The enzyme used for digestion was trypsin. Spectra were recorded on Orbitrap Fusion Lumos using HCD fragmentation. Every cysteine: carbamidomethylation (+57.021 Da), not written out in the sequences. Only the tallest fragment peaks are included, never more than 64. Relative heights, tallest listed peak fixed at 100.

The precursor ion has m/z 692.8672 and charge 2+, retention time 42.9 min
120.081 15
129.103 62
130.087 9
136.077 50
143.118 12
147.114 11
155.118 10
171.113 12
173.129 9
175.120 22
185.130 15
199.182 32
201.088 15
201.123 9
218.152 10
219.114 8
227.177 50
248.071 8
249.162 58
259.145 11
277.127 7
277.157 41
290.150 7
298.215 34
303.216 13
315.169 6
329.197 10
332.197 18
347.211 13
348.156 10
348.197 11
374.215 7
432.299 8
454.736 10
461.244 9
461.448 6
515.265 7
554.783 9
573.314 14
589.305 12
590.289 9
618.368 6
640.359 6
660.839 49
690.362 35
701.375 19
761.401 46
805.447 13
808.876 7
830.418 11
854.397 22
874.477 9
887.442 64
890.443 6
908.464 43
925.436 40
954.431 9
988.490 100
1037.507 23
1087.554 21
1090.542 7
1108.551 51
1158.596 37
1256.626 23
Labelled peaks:
m/z 147.11: y1 +K
m/z 218.15: y2 +A
m/z 332.20: y3 +N
m/z 461.24: y4 +E
m/z 590.29: y5 +E
m/z 854.40: y7 +YT
m/z 925.44: y8 +A
m/z 1256.63: y11 +FAI
m/z 347.21: b3 +KFA
m/z 129.10: y1-H2O
m/z 130.09: y1-NH3
m/z 201.12: y2-NH3
m/z 315.17: y3-NH3
m/z 259.15: b2-NH3
m/z 329.20: b3-H2O
m/z 120.08: F immonium
m/z 136.08: Y immonium
ID: KFAIAYTEENAK
Probability correct: 99%
PTMs: none
Monoisotopic mass: 1383.7034 Da
Explained intensity: 24%
Backbone bonds with an ion: 9 of 11